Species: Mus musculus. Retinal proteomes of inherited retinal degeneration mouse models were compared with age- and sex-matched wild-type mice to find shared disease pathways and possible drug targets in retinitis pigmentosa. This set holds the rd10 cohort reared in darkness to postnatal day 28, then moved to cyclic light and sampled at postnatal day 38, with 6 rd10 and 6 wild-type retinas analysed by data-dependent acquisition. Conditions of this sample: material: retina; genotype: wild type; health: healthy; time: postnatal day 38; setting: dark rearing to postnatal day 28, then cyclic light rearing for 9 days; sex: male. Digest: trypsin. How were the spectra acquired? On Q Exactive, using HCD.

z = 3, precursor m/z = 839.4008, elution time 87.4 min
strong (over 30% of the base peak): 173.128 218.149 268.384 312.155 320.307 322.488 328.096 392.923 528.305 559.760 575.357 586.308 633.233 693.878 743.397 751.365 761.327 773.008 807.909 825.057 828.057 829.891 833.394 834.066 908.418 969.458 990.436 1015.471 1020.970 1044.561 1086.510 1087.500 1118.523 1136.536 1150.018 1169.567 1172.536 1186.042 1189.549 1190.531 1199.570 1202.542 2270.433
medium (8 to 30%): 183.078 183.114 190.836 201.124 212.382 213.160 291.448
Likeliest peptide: LSELDDRADALQAGASQFETSAAK, carrying a sodium ion in place of a proton (+21.982 Da) at an undetermined site
Estimated confidence: about even, 40%
Assigned peaks: 218.149 y2 | 990.436 y9 | 1118.523 y11 | 559.760 y11^2+ | 1189.549 y12 | 751.365 y15^2+ | 201.124 b2 | 1015.471 b9 | 1086.510 b10 | 1199.570 b11 | 1150.018 b22^2+ | 1172.536 y12-NH3 | 183.114 b2-H2O | 312.155 b3-H2O | 173.128 a2 | 833.394 parent-H2O^3+